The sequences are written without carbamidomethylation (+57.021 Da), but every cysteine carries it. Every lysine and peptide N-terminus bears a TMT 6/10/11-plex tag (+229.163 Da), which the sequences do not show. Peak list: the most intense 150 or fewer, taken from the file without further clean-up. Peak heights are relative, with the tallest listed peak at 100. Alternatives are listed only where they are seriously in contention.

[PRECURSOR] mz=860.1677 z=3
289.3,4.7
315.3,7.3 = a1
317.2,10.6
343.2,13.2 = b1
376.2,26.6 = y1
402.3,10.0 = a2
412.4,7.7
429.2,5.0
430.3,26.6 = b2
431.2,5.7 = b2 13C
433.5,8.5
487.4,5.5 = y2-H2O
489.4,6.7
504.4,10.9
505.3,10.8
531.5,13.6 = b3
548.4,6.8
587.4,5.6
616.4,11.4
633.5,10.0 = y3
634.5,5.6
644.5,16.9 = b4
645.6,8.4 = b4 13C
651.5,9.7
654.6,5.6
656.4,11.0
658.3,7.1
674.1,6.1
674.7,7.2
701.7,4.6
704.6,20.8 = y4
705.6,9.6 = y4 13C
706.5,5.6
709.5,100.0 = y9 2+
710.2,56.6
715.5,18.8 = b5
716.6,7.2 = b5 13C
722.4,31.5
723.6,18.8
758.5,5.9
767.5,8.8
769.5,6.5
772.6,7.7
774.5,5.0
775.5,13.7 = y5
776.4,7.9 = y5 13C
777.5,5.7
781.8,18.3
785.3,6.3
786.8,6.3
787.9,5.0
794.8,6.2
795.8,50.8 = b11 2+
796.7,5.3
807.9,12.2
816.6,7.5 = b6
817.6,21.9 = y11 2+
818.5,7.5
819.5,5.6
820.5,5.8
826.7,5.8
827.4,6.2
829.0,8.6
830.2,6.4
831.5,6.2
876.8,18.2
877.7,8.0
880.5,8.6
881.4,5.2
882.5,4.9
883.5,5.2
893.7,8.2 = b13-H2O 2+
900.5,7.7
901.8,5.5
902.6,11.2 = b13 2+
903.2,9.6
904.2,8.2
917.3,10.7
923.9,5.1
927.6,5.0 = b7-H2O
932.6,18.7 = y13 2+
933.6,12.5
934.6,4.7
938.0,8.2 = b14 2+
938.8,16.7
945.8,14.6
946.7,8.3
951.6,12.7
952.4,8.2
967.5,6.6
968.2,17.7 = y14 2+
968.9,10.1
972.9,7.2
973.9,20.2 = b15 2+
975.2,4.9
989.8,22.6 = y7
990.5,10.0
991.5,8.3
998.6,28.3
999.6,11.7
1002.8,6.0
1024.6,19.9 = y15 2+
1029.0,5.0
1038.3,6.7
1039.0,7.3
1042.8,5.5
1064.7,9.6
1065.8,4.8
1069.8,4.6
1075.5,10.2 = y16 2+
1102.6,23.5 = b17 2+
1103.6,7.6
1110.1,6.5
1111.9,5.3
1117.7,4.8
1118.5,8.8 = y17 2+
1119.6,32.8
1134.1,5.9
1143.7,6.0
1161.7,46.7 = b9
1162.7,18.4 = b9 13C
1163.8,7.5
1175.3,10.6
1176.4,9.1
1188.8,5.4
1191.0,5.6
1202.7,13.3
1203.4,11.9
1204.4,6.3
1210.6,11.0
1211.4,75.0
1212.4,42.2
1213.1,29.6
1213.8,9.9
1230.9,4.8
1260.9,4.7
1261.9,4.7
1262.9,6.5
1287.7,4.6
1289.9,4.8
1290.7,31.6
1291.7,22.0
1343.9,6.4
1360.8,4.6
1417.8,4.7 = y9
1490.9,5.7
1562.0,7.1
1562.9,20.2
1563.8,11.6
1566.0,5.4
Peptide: LSTLATETDAKLTAAQEK (prob. 0.99)
Mods: only the fixed ones
Error: -0.8 ppm
Matched intensity: 36%
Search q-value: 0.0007
Residues the ladder does not order: T8-D9, A10-K11, L12-T13, Q16-E17

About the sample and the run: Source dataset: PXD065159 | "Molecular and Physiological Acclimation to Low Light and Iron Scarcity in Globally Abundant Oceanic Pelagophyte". The sample originates from Pelagomonas calceolata. Sample conditions: strain: CCMP1756; material: cells; medium: Aquil synthetic seawater; mixed conditions: iron replete, deplete and resupply at high and low light, day and night, plus pooled reference; fraction: 3. Proteins were subjected to digestion with trypsin. Instrument: LTQ Orbitrap Velos, CID. Fragment tolerance: 0.5 m/z.